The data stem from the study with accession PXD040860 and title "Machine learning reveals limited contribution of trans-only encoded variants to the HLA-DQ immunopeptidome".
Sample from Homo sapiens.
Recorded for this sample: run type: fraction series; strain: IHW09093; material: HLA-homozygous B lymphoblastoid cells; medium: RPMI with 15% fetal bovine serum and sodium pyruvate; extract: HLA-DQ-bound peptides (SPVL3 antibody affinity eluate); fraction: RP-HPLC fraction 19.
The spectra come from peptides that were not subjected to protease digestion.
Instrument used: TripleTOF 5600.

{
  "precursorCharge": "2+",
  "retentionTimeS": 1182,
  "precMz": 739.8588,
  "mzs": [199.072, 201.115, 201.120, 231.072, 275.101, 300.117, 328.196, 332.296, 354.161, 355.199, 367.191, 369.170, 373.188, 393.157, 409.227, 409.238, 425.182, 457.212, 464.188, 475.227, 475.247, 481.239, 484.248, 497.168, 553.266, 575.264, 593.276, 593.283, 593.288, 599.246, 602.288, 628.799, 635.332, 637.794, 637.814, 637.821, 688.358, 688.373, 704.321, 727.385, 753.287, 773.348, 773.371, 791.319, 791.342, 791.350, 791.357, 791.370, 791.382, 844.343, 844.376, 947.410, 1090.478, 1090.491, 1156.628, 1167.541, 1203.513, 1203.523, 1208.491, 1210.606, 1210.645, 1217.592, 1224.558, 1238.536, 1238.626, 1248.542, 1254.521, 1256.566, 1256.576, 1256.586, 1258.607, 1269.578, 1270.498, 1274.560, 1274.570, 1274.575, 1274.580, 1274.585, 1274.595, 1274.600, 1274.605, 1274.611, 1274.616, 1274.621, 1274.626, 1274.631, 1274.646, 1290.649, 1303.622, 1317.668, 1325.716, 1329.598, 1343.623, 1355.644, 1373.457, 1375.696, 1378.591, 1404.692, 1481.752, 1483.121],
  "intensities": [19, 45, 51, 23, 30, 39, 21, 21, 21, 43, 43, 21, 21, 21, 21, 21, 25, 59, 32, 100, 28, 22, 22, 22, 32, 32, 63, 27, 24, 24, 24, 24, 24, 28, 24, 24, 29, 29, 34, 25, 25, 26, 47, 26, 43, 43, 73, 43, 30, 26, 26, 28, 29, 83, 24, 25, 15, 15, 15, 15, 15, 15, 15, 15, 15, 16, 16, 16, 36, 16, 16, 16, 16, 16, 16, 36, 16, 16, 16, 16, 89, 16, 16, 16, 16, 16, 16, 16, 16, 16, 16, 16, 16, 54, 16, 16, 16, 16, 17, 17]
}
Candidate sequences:
* DIVM(ox)TQSPDSLAVS, firm, 99%
PTMs: oxidation on M4
Chemical formula: C61H103N15O25S
Bond coverage: 7 of 13
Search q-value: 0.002
Species: Homo sapiens
Observed mass: 1477.703 Da
Ions assigned: 201.120 -> a2, 328.196 -> b3, 457.212 -> b4-H2O, 475.227 -> b4, 688.358 -> y7, 704.321 -> b6, 773.348 -> b7-H2O, 791.357 -> b7, 1090.478 -> b10, 1203.523 -> b11, 1210.606 -> b12-CH4SO, 1256.586 -> b12-H2O, 1274.595 -> b12, 1355.644 -> b13-H2O